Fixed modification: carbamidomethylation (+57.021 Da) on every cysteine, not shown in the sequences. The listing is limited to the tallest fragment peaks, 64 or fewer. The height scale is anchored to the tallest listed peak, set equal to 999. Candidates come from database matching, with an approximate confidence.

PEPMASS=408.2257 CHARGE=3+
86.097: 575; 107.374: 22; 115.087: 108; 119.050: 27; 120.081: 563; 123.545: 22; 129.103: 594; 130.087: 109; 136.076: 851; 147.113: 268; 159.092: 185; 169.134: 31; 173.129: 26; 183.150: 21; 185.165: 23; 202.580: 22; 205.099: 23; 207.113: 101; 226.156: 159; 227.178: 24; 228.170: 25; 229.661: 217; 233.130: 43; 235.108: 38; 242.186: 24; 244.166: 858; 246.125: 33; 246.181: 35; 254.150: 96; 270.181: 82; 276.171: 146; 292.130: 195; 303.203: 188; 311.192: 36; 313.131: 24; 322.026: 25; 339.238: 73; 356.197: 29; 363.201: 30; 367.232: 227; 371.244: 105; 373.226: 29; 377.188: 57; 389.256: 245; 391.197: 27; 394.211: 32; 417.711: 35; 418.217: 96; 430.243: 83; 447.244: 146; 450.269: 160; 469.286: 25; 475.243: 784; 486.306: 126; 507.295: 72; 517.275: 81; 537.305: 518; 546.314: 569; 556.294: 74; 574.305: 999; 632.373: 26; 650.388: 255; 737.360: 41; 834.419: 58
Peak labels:
  147.113 y1 +K
  244.166 y2 +P
  430.243 y3 +W
  517.275 y4 +S
  574.305 y5 +G
  737.360 y6 +Y
  834.419 y7 +P
  417.711 y7++
  276.171 b2 +FK
  389.256 b3 +I
  486.306 b4 +P
  129.103 y1-H2O
  130.087 y1-NH3
  226.156 y2-H2O
  207.113 y3-NH3++
  556.294 y5-H2O
  371.244 b3-H2O
  469.286 b4-NH3
  242.186 KI internal
  339.238 KIP internal
  86.097 Imm-L/I
  120.081 Imm-F
  136.076 Imm-Y
  159.092 Imm-W
Candidate: FKIPYGSWPK
Confidence in the match: firm
Chemical formula: C62H87N13O13 | Calculated monoisotopic mass: 1221.6546 Da | Intensity explained: 59% | Backbone bonds with an ion: 8 of 9 | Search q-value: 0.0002 | Order not fixed by the main ion series: F1-K2

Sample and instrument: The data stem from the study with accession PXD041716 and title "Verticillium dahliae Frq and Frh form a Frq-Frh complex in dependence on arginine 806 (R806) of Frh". The sample originates from Verticillium dahliae JR2. Experimental condition: strain: JR2; material: mycelium; medium: simulated xylem medium; time: 2 days; extract: GFP pull-down eluate. Digestion protease: trypsin. Spectra were acquired on Q Exactive HF. These are deconvoluted peaks, so an ion of higher charge, the precursor included, can appear at its 1+ m/z.